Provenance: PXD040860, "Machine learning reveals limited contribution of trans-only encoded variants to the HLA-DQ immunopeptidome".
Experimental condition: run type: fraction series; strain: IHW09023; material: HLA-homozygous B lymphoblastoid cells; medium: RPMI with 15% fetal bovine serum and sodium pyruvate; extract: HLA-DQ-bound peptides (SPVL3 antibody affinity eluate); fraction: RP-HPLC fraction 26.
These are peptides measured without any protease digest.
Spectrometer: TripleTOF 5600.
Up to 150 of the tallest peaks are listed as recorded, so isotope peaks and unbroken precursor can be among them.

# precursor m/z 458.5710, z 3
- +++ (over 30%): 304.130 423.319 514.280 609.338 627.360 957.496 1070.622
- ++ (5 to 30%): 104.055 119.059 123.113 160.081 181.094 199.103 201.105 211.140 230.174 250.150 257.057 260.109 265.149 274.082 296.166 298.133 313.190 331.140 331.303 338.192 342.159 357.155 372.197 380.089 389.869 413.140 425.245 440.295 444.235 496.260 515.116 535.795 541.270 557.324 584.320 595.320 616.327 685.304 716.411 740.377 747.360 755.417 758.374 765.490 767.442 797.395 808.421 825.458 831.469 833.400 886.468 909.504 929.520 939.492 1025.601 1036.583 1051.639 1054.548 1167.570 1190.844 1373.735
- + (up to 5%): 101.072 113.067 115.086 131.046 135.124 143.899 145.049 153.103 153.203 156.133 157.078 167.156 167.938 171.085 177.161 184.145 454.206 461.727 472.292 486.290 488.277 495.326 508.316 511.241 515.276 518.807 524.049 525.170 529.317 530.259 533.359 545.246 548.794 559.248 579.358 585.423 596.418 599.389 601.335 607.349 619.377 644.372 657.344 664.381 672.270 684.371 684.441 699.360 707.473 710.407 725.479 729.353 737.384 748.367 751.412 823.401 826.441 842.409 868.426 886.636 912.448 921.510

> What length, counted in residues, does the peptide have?
Peptide length = 13 residues.

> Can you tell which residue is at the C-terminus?
G, glycine.

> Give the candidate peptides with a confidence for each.
MATPLLMQALPMG - firm, 99%

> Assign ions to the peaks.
[(488.277, "y5"), (616.327, "y6"), (747.360, "y7"), (304.130, "b3"), (514.280, "b5"), (627.360, "b6"), (758.374, "b7"), (886.468, "b8"), (957.496, "b9"), (1070.622, "b10"), (496.260, "b5-H2O"), (609.338, "b6-H2O"), (740.377, "b7-H2O"), (868.426, "b8-H2O"), (939.492, "b9-H2O"), (313.190, "int. QAL"), (444.235, "int. LMQA"), (101.072, "Q immonium"), (104.055, "M immonium"), (515.276, "b5 iso1"), (748.367, "y7 iso1")]

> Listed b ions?
b3, b5, b6, b7, b8, b9 and b10.